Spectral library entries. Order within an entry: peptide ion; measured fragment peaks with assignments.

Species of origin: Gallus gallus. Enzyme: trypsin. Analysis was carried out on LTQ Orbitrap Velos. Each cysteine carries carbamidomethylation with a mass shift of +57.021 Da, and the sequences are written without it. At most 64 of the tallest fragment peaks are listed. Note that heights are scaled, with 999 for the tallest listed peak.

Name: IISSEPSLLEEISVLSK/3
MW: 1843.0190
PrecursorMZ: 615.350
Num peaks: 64
101.071 128
102.055 362 imm(E)
104.053 82
110.072 144
120.081 629
128.107 79
129.102 326 y1-H2O
130.086 123 y1-NH3
136.076 999
143.118 92
147.113 261 y1
159.092 109
171.113 97
173.128 152
174.058 136
175.119 197
185.128 116
185.165 125
187.108 76
189.087 65
199.071 75
199.180 574 a2
201.123 185
213.160 79
215.139 91 y4-NH3^2+
217.082 81
227.175 306 b2
234.146 250 y2
243.133 140
246.181 175
280.165 84 internal-PSL-H2O
298.177 83 internal-PSL
303.102 268
347.229 192 y3
374.138 359
446.297 102 y4
474.291 76
486.342 118
487.220 113
501.248 148
512.271 90 b5-H2O
530.282 142 b5
533.330 283 y5
573.363 147
599.424 286
630.286 259
646.413 188 y6
657.875 78 y12^2+
661.355 84
675.359 68
696.357 151 b7-H2O
712.506 280
714.360 115 b7
743.373 340
745.414 102
775.453 341 y7
809.433 83 y15^2+
849.502 72
856.453 184
898.585 81
904.501 508 y8
927.498 82
961.503 99
1017.578 219 y9
Certainty: 90%

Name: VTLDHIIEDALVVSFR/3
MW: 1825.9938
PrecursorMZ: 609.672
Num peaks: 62
101.072 32
102.055 47 imm(E)
110.072 28 imm(H)
120.081 125 imm(F)
128.108 14
129.102 58
130.087 17
136.076 50
147.113 33
159.113 41
167.056 42
171.150 15
173.128 63 a2
175.120 54 y1
185.129 23
185.164 53
187.108 16
199.180 30
201.033 30
201.123 57 b2
213.159 29
218.059 82
221.085 29
227.175 15
228.134 38
239.095 239
240.134 15
246.180 10
281.052 13
285.009 52
299.062 183
322.188 17 y2
327.204 25
331.142 31
355.070 999
359.264 23
371.100 27
373.081 81
409.220 125 y3
415.038 67
418.995 42
440.285 23
489.056 29
508.288 336 y4
554.290 12 b10^2+
588.338 23
607.358 319 y5
659.372 29
679.380 51 b6
685.457 35
720.441 63 y6
730.402 46
792.460 40 b7
798.547 80
836.419 15
906.503 12 y8
930.508 33
984.644 43
1008.502 15
1036.528 134 b9
1107.563 220 b10
1220.638 65 b11
Certainty: 99%

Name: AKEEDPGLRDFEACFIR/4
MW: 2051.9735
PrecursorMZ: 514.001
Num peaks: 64
102.055 231 imm(E)
110.072 115
116.017 87
120.081 625 imm(F)
128.107 78
129.102 553
130.086 51
131.082 87
133.043 411 imm(C(cam))
136.076 130
147.113 94
159.077 88
173.129 63
175.119 335 y1
183.113 51 b2-NH3
185.165 53
187.144 54
200.139 171 b2
201.124 424
215.139 53
229.118 65
233.165 76
271.175 69 y2-NH3
288.203 339 y2
435.272 999 y3
458.224 61 b4
479.262 164
539.296 91 internal-PGLRD
573.252 428 b5
578.280 62 y4-NH3
593.351 90
595.302 961 y4
633.295 56
657.358 114
666.339 339 y5
686.362 78 internal-PGLRDF
718.378 67
740.418 84
740.874 65 y12^2+
741.384 90
787.406 61
787.412 52
815.405 318
819.522 124
886.442 127
928.537 119
952.466 60
1027.614 77
1059.472 62
1099.536 78
1111.536 160 b10
1188.511 86
1213.592 62
1230.610 129 a11
1258.605 325 b11
1313.666 268
1359.665 92
1365.670 152 y11-H2O
1383.678 218 y11
1387.648 594 b12
1440.671 89 b13-H2O
1458.688 248 b13
1462.726 158 y12-H2O
1480.738 130 y12
Certainty: 98%